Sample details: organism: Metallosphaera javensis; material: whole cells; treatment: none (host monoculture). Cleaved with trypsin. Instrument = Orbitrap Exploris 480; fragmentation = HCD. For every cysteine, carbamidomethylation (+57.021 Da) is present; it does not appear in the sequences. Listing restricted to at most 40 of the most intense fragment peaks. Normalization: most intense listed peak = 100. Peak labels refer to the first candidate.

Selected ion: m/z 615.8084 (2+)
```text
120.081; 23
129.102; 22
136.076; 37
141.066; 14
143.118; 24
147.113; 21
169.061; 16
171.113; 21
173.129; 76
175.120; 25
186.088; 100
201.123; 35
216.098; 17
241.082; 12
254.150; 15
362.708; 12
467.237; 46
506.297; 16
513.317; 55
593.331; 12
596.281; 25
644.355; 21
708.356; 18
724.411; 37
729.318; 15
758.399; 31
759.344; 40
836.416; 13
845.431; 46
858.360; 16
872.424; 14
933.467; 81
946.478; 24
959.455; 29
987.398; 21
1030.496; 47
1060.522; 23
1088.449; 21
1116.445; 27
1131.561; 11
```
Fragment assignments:
ion	m/z
y_1 +R	175.120
y_5	596.281
y_6 +Y	759.344
y_7 +L	872.424
y_8 +S	959.455
y_9 +A	1030.496
b_2 +SI	201.123
b_8	836.416
b_3-H2O	254.150
a_2	173.129
Imm-Y	136.076
First choice: SIASLYSNYGR (confidence 99%)
Modifications: none; Theoretical neutral mass: 1229.6041 Da; Precursor mass error: -1.5 ppm; Cleavages seen: 7 of 10; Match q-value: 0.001